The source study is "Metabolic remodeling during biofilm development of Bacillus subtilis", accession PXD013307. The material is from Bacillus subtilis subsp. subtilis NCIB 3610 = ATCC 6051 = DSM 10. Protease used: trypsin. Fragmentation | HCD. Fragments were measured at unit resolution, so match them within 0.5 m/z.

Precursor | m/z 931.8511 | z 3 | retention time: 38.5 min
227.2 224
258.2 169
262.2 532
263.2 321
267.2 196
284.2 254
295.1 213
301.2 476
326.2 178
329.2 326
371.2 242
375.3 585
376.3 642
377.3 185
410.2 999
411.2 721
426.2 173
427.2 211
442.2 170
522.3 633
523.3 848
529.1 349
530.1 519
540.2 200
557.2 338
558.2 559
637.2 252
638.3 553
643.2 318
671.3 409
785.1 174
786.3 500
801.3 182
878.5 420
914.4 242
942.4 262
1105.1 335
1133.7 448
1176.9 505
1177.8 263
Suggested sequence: ASGLLSGPEVKPVTENKEELIEAVRK
Reliability: 60%
Neutral mass: 2792.531 Da
What each peak is: {"329.2": "b(4)", "442.2": "b(5)", "785.1": "y(21)³⁺", "942.4": "y(16)²⁺", "1176.9": "y(21)²⁺"}